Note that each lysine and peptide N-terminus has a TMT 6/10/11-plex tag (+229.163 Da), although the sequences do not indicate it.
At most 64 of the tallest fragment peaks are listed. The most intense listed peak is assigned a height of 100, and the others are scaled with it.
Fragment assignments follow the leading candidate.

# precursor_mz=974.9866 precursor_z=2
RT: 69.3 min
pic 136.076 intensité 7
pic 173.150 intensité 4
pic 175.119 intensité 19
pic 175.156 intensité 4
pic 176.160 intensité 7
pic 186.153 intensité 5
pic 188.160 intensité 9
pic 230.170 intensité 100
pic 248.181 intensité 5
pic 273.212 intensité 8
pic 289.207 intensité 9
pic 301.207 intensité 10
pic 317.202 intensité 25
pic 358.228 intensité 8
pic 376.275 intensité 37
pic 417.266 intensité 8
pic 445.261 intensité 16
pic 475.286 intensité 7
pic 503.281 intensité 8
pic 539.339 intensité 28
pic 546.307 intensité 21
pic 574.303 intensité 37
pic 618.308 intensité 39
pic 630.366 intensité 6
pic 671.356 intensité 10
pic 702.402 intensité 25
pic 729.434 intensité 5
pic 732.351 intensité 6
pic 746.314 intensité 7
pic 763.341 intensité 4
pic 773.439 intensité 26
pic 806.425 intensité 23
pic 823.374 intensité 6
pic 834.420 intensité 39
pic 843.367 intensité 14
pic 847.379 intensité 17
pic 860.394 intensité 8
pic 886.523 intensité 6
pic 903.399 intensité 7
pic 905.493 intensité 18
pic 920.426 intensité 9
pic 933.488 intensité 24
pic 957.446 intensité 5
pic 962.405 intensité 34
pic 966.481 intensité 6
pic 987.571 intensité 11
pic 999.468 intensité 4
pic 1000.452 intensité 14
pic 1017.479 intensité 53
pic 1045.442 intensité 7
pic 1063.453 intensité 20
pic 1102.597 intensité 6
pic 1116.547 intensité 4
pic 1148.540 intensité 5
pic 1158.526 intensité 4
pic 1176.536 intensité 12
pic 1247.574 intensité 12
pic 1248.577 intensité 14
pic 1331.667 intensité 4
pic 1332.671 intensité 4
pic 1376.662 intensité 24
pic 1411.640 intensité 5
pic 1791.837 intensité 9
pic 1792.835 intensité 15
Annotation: [(376.275, "y1"), (539.339, "y2"), (702.402, "y3"), (773.439, "y4"), (886.523, "y5"), (987.571, "y6"), (1102.597, "y7"), (1331.667, "y9"), (317.202, "b1"), (503.281, "b2"), (618.308, "b3"), (732.351, "b4"), (847.379, "b5"), (962.405, "b6"), (1063.453, "b7"), (1176.536, "b8"), (1247.574, "b9"), (1045.442, "b7-H2O"), (1158.526, "b8-H2O"), (289.207, "a1"), (475.286, "a2"), (1148.540, "a8"), (966.481, "precursor-NH3^2"), (136.076, "Y immonium"), (230.170, "tag ion"), (1248.577, "b9 isotope"), (1332.671, "y9 isotope")]
Possible identities:
* SWDNDDTIAYYK (firm, 99%)
Calculated monoisotopic mass: 1947.9620 Da
Matched intensity: 50%
Precursor neutral mass: 1947.959 Da

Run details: The sample is from Drosophila melanogaster. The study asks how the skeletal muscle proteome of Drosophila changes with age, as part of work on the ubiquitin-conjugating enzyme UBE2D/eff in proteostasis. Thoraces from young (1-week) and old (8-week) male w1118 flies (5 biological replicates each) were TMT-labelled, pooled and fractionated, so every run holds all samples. Conditions of this sample: run type: fraction series; strain: w1118; material: thorax (skeletal muscle), male; mixed conditions: age 1 week and 8 weeks; fraction: 13. Proteins were subjected to digestion with trypsin. Which instrument and fragmentation? Orbitrap Fusion and HCD.